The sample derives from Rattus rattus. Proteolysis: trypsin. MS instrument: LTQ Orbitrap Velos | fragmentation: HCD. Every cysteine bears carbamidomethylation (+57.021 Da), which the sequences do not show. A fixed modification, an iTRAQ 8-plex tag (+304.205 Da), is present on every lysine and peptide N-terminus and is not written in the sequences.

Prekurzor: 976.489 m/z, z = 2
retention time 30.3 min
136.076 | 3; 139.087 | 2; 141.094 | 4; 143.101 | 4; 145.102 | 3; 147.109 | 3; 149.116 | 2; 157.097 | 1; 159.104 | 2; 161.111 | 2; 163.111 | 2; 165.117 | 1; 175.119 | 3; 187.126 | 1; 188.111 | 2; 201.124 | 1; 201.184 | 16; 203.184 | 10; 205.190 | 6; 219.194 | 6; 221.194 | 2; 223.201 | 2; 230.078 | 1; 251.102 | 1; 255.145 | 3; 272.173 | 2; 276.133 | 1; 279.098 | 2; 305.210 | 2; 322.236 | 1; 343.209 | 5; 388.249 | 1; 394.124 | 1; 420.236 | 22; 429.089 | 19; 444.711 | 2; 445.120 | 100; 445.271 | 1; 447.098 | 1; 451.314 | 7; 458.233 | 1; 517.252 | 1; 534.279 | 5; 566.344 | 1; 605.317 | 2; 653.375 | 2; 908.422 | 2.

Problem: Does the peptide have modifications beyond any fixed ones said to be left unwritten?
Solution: Yes. To report: deamidation on N1.

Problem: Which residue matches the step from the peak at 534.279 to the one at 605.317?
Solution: Measured gap 71.038 versus residue mass 71.037: a match to alanine (A).

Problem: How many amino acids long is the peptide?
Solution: Peptide length = 12 residues.

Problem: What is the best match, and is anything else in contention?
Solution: N(deam)NASTDYDLSDK 95%

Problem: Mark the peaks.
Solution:
136.076 Y immonium
305.210 cleaved tag
420.236 b1
451.314 y1
517.252 b2-NH3
534.279 b2
566.344 y2
605.317 b3
653.375 y3
908.422 b6